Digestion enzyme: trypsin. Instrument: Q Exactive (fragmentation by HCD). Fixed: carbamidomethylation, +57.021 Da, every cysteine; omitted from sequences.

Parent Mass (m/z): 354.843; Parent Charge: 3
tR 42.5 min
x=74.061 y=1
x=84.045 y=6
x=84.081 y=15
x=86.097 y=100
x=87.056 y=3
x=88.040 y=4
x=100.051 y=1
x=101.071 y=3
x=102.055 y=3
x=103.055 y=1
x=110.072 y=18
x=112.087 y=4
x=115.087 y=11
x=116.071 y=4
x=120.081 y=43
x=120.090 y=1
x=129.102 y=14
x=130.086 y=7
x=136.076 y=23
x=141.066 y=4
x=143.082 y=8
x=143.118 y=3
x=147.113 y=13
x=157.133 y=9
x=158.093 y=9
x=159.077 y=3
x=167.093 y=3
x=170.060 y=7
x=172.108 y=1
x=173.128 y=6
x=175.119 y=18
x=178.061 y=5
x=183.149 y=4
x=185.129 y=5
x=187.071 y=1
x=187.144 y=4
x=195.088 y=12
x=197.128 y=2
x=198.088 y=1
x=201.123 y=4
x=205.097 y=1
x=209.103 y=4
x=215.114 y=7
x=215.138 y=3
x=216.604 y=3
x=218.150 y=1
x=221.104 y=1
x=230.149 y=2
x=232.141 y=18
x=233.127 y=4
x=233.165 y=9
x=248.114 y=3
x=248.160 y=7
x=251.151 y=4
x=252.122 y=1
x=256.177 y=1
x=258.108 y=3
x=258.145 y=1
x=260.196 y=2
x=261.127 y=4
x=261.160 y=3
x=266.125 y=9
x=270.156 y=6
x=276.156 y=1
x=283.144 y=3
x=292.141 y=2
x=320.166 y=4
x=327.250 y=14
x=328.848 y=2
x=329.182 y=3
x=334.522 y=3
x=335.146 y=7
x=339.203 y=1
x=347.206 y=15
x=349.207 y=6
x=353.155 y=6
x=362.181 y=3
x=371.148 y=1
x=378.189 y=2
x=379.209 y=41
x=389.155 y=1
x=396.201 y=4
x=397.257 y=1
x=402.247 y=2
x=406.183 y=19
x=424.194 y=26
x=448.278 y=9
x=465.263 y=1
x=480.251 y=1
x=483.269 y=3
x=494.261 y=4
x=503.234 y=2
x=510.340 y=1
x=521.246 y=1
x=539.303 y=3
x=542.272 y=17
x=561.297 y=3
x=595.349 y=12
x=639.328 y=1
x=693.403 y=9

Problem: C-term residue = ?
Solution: Residue: arginine (R).

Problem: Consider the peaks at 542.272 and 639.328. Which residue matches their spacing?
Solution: The gap comes to 97.056. The residue that fits is proline (P), residue mass 97.053.

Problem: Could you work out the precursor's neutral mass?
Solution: 1061.507 Da = 3 × (m/z − 1.00728).

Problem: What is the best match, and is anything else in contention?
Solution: {"GHASAPYFGR": 0.99}

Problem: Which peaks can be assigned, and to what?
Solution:
120.081 Imm-F
379.209 y3
424.194 b5
136.076 Imm-Y
406.183 b5-H2O
110.072 Imm-H
175.119 y1
232.141 y2
542.272 y4
195.088 b2
266.125 b3
158.093 y1-NH3
335.146 b4-H2O
215.114 y2-NH3
353.155 b4
396.201 a5
320.166 y5++
261.127 b6++
141.066 int(AS-H2O)
209.103 int(HA)
112.087 Imm-R-NH3
248.114 b3-H2O
362.181 y3-NH3
159.077 int(AS)
167.093 a2
503.234 b6-H2O
639.328 y5
252.122 b6-H2O++
205.097 int(FG)
521.246 b6

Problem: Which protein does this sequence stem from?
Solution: NADH dehydrogenase [ubiquinone] 1 alpha subcomplex assembly factor 2 (Ndufaf2, Q59J78), residues 130 to 139.

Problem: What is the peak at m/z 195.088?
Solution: You are looking at b2 at m/z 195.088, which corresponds to the first 2 residues (GH), charge 1+.